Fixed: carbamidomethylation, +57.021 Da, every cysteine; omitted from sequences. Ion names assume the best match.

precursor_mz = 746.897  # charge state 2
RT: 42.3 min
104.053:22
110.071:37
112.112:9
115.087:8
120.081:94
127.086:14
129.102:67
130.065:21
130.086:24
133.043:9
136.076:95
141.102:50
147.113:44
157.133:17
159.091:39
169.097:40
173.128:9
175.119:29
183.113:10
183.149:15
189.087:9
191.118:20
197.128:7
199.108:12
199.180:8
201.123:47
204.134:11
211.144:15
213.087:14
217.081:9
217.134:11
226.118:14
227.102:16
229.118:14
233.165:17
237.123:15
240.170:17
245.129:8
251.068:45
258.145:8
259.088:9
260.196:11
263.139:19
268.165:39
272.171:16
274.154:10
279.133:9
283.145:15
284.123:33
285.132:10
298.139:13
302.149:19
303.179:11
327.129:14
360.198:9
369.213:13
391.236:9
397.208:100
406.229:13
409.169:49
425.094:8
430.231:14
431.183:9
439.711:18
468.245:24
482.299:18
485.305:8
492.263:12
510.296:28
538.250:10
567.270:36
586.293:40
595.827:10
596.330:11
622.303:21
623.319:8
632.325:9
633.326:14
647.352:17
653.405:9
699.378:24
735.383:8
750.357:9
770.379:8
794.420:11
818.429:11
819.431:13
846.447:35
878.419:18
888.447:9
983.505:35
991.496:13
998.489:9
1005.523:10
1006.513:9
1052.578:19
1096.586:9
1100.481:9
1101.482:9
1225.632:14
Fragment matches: y1 (175.119), y3 (360.198), y5 (586.293), y6 (699.378), y7 (846.447), y8 (983.505), y9 (1096.586), y10 (1225.632), b2 (268.165), b3 (397.208), b4 (510.296), b5 (647.352), b6 (794.420), a1 (112.112), a2 (240.170), a3 (369.213), a4 (482.299), LPEQ internal (468.245), H immonium (110.071), F immonium (120.081)
Assignment: (+26.02)-IQELHFLPEQGR (confidence 0.90)
Mods: an acetaldehyde adduct on the N-terminus
Share of listed intensity explained: 30%
Cleavages seen: 8 of 11
Measured neutral mass: 1491.779 Da
Order not fixed by the main ion series: I1-Q2, P8-E9, Q10-G11

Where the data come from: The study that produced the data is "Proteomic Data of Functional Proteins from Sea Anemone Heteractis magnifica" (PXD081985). Experimental condition: organism: Heteractis magnifica; material: tentacle tissue. Protein cleavage by trypsin. Instrument: Q Exactive, HCD.